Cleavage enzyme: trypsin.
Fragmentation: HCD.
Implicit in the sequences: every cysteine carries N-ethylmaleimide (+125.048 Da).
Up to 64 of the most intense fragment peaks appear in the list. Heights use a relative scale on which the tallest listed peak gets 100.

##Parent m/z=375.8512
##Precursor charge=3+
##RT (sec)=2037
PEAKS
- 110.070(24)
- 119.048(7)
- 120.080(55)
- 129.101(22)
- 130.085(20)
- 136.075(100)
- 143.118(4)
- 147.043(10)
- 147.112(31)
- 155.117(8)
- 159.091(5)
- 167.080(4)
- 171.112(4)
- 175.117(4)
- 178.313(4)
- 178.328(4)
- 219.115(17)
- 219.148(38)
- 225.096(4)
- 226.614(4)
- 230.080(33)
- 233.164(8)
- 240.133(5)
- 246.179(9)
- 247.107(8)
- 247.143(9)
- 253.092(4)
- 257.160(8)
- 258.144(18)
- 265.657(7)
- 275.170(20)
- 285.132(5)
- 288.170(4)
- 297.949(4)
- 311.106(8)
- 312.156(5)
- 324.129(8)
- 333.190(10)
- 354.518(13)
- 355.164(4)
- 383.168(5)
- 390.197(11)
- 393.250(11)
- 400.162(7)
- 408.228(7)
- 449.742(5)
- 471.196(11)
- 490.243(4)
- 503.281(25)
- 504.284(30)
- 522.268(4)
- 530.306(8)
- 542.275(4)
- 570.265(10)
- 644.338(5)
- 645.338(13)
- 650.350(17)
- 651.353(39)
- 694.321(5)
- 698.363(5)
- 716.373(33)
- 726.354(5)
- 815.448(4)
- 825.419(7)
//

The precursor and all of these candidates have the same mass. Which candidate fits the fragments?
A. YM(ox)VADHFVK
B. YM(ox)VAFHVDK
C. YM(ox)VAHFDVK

Candidate A, YM(ox)VADHFVK.

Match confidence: almost certain
Annotated peaks: Y immonium 136.08, F immonium 120.08, internal-FV-CO 219.15, y6 716.37, y1 147.11, H immonium 110.07, y1-H2O 129.10, y1-NH3 130.09, y5 645.34, parent-CH4SO 3+ 354.52, internal-ADHF 471.20, y3 393.25, internal-FV 247.14, y2 246.18, y4 530.31, b2-CH4SO 247.11, internal-ADH 324.13, b2 311.11, y4 2+ 265.66, y7 2+ 408.23, internal-DHF 400.16, y6-H2O 698.36, internal-DH 253.09, internal-VA-CO 143.12, internal-VA 171.11, internal-DH-CO 225.10, y7 815.45